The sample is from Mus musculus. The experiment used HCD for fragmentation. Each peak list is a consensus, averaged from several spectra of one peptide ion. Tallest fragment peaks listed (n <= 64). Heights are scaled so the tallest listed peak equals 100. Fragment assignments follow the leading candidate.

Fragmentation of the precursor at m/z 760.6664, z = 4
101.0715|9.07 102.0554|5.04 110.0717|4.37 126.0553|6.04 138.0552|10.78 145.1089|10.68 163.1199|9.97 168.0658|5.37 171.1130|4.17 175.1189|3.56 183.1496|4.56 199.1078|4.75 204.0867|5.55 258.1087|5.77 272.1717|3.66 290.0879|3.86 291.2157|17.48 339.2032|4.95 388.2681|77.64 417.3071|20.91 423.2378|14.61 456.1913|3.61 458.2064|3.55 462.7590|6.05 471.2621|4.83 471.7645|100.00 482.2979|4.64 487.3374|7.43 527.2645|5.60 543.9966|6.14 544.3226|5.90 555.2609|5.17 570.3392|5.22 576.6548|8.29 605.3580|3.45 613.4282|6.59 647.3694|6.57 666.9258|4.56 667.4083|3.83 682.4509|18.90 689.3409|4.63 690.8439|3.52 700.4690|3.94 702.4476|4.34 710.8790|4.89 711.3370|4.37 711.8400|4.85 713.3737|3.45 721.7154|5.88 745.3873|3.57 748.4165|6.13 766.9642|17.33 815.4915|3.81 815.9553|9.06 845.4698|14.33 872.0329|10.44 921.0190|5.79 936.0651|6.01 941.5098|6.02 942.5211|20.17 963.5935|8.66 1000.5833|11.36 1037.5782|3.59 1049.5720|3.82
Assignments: y7++ (471.7645) | y2+ (388.2681) | b1+ (417.3071) | y7+ (942.5211) | b4-H2O+ (682.4509) | y1+ (291.2157) | b11-H3PO4++ (766.9642) | y6++ (423.2378) | y6+ (845.4698) | b15-H3PO4++ (1000.5833) | intact tag (145.1089) | b13-H3PO4++ (872.0329) | imm. Q (101.0715) | b11++ (815.9553) | b7-H3PO4+ (963.5935) | b12+++ (576.6548) | y3+ (487.3374) | b3+ (613.4282) | y4+ (647.3694) | y5+ (748.4165) | y7-H2O++ (462.7590) | b14-H3PO4++ (936.0651) | b13++ (921.0190) | int(QE) (258.1087) | int(PK[+144.1021]AE) (570.3392) | int(PPTC[+57.0215]V) (555.2609) | imm. E (102.0554) | int(PIQ) (339.2032) | int(PT) (199.1078) | b7-H3PO4++ (482.2979) | b9-H3PO4++ (666.9258) | b10-H3PO4++ (702.4476) | int(PT-CO) (171.1130) | b15++ (1049.5720) | b12-H3PO4++ (815.4915) | int(PPTC[+57.0215]) (456.1913) | int(PTC[+57.0215]V) (458.2064)
Ranked matches:
1. [+144.1021]-K[+144.1021]PVSPPS[+79.9663]PK[+144.1021]AEPIQEPPTC[+57.0215]VPK[+144.1021] 60%
2. [+144.1021]-K[+144.1021]PVS[+79.9663]PPSPK[+144.1021]AEPIQEPPTC[+57.0215]VPK[+144.1021] 35%
The site of the modification is ambiguous.